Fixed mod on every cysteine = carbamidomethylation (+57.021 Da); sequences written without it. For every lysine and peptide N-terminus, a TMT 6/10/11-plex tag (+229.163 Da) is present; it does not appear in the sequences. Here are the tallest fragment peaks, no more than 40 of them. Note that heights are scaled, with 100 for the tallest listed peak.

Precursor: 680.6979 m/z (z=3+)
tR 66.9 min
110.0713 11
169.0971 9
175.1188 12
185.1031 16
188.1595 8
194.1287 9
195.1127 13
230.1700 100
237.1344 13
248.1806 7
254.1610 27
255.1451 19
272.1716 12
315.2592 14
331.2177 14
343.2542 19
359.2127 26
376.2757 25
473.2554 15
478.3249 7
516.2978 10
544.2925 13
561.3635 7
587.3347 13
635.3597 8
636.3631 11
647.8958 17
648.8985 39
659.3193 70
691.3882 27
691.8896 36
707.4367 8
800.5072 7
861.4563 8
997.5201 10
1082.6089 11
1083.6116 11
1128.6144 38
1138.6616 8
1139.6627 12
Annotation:
mz,ion
175.1188,y1+
272.1716,y2+
861.4563,y7+
1128.6144,y10+
691.3882,y12++
359.2127,b1+
473.2554,b2+
544.2925,b3+
659.3193,b4+
254.1610,y2-H2O+
255.1451,y2-NH3+
331.2177,a1+
516.2978,a3+
230.1700,tag ion
691.8896,y12++ isotope
Ranking:
* ENADPRPAVQFSNLPR | 99%
Formula: C86[13C]4H143N26[15N]O27
Calculated mass: 2039.0751 Da
Precursor mass error: -1.6 ppm
Matched intensity: 58%
Bond coverage: 8 of 15
Protein match: Protein DDI1 homolog 2 (Ddi2, A2ADY9)
Position in protein: 78-93
Neutral mass: 2039.072 Da
Residues whose order the peaks leave open: P5-R6, P7-V9, Q10-L14

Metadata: Derived from Mus musculus. The peptides result from digestion with trypsin. MS/MS on Orbitrap Eclipse, fragmentation by HCD.